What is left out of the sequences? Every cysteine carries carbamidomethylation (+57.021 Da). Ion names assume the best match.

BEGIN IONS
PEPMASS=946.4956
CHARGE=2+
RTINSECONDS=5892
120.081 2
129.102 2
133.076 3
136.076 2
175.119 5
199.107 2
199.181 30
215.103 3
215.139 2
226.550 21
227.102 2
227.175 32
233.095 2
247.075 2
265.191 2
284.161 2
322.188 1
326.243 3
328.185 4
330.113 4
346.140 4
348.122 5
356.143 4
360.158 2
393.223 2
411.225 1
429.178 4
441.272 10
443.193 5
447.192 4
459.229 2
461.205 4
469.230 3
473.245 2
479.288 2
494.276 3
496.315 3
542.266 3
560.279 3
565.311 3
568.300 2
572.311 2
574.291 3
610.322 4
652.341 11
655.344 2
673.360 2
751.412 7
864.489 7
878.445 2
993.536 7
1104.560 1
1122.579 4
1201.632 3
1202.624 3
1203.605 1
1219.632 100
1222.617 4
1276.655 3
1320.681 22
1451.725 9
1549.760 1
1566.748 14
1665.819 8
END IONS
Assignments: y1 at 175.119, y2 at 322.188, y3 at 393.223, y4 at 494.276, y5 at 565.311, y6 at 652.341, y7 at 751.412, y8 at 864.489, y9 at 993.536, y10 at 1122.579, y11 at 1219.632, y11^2+ at 610.322, y12 at 1320.681, y13 at 1451.725, y14 at 1566.748, y15 at 1665.819, b2 at 227.175, b3 at 326.243, b4 at 441.272, b5 at 572.311, b6 at 673.360, y10-H2O at 1104.560, y11-H2O at 1201.632, b6-H2O at 655.344, a2 at 199.181, int. TP at 199.107, int. VD at 215.103, int. PE at 227.102, int. MT at 233.095, int. DM at 247.075, int. IVD at 328.185, int. DMT-H2O at 330.113, int. DMT at 348.122, int. PEE at 356.143, int. VDMT at 447.192, int. IVDM at 459.229, int. PEEL at 469.230, int. PEELV at 568.300, immonium F at 120.081
Interpretation: LIVDMTPEELVSATAFR
Certainty: 99%
Modified residues: none
Chemical formula: C84H138N20O27S
Error: +0.3 ppm
Bonds covered: 15 of 16
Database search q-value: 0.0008
Source protein: L-fuconate dehydratase (FOMPIDRAFT_1056027, S8DII5)
Position in protein: 134-150
Precursor neutral mass: 1890.977 Da
Residues whose order the peaks leave open: none

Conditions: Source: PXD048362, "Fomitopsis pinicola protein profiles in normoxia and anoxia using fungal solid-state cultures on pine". This sample is of Fomitopsis pinicola origin. Digestion enzyme: trypsin. Instrument used: Orbitrap Exploris 480.